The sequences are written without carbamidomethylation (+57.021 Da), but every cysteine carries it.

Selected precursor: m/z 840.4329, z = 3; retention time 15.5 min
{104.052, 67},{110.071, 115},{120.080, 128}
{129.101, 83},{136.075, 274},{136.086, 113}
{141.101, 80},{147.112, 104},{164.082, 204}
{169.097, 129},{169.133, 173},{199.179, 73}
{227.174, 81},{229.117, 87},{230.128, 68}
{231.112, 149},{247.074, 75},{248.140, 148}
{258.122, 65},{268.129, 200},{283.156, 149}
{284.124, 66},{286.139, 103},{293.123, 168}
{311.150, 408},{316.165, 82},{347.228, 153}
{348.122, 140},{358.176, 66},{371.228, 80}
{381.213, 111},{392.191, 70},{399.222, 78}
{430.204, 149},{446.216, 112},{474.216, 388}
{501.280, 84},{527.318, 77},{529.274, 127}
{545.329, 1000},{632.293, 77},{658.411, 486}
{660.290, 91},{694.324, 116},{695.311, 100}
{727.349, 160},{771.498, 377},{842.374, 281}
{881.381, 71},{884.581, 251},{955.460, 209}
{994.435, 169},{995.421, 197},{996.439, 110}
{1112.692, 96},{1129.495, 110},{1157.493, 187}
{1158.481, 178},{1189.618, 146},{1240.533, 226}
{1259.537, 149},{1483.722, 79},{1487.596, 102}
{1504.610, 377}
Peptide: QFVEAHADNYTMDLLILPTSLK, probable
Mods: none; Chemical formula: C114H179N27O35S; Precursor error: -0.4 ppm; Backbone bonds with an ion: 8 of 21; Neutral mass: 2518.277 Da; Residues the ladder does not order: Q1-A7, D8-M12, D13-L14, P18-T19, S20-L21
Ions assigned: 147.112 is y_1 | 347.228 is y_3 | 545.329 is y_5 | 658.411 is y_6 | 771.498 is y_7 | 884.581 is y_8 | 1112.692 is y_10 | 392.191 is b_7^2 | 129.101 is y_1-H2O | 527.318 is y_5-H2O | 258.122 is b_2-H2O | 358.176 is b_3-NH3 | 694.324 is b_6-H2O | 695.311 is b_6-NH3 | 881.381 is b_8-NH3 | 994.435 is b_9-H2O | 995.421 is b_9-NH3 | 1157.493 is b_10-H2O | 1158.481 is b_10-NH3 | 1259.537 is b_11-NH3 | 1504.610 is b_13-H2O | 248.140 is a_2 | 199.179 is LL-CO internal | 227.174 is LL internal | 229.117 is VE internal | 247.074 is MD internal | 268.129 is PTS-H2O internal | 286.139 is PTS internal | 348.122 is TMD internal | 399.222 is LPTS internal | 104.052 is Imm-M | 110.071 is Imm-H | 120.080 is Imm-F | 136.075 is Imm-Y

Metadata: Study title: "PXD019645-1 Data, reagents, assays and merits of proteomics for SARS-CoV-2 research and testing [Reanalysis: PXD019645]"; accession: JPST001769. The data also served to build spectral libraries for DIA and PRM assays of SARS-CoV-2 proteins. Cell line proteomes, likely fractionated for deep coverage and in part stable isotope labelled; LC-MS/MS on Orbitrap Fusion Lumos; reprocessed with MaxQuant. Digestion was done with trypsin. Acquired on Orbitrap Fusion Lumos.